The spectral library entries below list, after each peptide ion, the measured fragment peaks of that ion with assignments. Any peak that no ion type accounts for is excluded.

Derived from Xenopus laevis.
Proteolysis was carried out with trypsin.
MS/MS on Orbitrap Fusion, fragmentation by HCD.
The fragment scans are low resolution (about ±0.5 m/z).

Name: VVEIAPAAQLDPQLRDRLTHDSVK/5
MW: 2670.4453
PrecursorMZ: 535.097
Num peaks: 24
129.1 20 y1-H2O
147.0 23 y1
171.1 65 a2
199.1 27 b2
229.1 11 y2-NH3
328.1 19 b3
333.2 14 y3
413.2 14 a4
440.2 5 b9++
441.1 10 b4
512.2 11 b5
522.4 98 y13+++
598.5 23 y15+++
664.9 35 y17+++
688.5 23 y18+++
720.9 47 y19+++
783.0 100 y13++
896.8 12 y15++
961.1 10 y16++
993.8 7 b18++
996.6 19 y17++
1023.2 5 y18-H2O++
1032.3 14 y18++
1080.7 5 y19++
Estimated probability: 0.99

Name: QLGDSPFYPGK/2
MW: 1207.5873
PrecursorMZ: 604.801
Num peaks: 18
129.0 65 y1-H2O
136.0 67 imm Y
147.0 36 y1
204.1 22 y2
214.1 38 a2
225.1 26 b2-NH3
299.1 23 b3
301.1 100 y3
396.2 15 b4-H2O
464.2 23 y4
484.2 20 b5-NH3 or y9++
580.2 17 b6-H2O
708.2 20 y6
727.3 19 b7-H2O
890.4 12 b8-H2O
967.3 30 y9
968.3 15 y9 isotope
1044.4 4 b10-H2O
Estimated probability: 0.99

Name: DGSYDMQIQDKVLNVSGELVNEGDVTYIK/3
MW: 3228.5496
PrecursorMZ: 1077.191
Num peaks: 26
129.1 17 y1-H2O
136.1 32 imm Y
147.1 19 y1
260.1 39 y2 or b3
405.1 13 b4-H2O or y3-H2O
423.2 31 y3 or b4
524.2 37 y4
538.2 31 b5
623.2 21 y5
669.1 22 b6
762.3 22 y14++
795.4 42 y7
797.3 29 b7
910.4 38 b8
990.6 19 b18++
1038.4 100 y9 or b9
1137.5 63 y10
1138.5 47 y10 isotope
1250.6 28 y11
1281.6 23 b11 or y23++
1380.4 35 b12
1381.5 26 b12 isotope
1436.6 27 y13
1437.7 22 y13 isotope
1493.5 25 b13
1523.5 27 y14
Estimated probability: 0.99

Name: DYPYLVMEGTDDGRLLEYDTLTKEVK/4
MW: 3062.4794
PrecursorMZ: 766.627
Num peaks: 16
129.2 40 y1-H2O
136.1 79 imm Y
147.0 18 y1
246.2 22 y2
251.0 100 a2
261.1 70 b2-H2O
604.4 23 y5
717.3 56 y6
890.7 20 y15++
948.1 23 y16++
998.8 25 y17++
1027.1 62 y18++
1091.9 59 y19++
1157.2 82 y20++
1206.7 53 y21++
1263.6 28 y22++
Estimated probability: 0.99

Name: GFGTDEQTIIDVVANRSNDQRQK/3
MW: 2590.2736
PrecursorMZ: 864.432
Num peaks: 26
120.2 4 imm F
129.1 5 y1-H2O
177.1 47 a2
205.1 22 b2
262.0 10 b3
345.0 5 b4-H2O
363.1 6 b4
414.2 5 y3-NH3
431.2 6 y3
460.2 5 b5-H2O
559.3 41 y4
560.3 13 y4 isotope
658.4 14 y11++
707.9 33 y12++
765.5 31 y13++
790.7 11 y21-H2O+++
796.7 8 y21+++
822.1 82 y14++
878.6 53 y15++
920.0 16 y16-H2O++
929.2 100 y16++
993.2 62 y17++
1057.7 42 y18++
1115.3 69 y19++
1165.7 17 y20++
1194.3 54 y21++
Estimated probability: 0.99

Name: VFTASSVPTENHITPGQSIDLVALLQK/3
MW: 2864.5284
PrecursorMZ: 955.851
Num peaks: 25
120.2 9 imm F
129.1 19 y1-H2O
219.1 41 a2
247.1 32 b2
257.2 9 y2-H2O
275.2 7 y2
330.2 17 b3-H2O
348.2 11 b3
388.3 11 y3
401.2 13 b4-H2O
501.4 10 y4
572.4 16 y5
575.3 8 b6-H2O
692.3 16 b7 or b13++
784.4 10 y7
867.1 10 y16++
899.6 10 y8
1041.3 8 b20++
1087.9 100 y20++
1181.1 14 y22++
1224.5 21 y23++
1310.7 24 y25++
1381.8 28 y13
1382.9 27 y13 isotope
1482.8 18 y14
Estimated probability: 0.99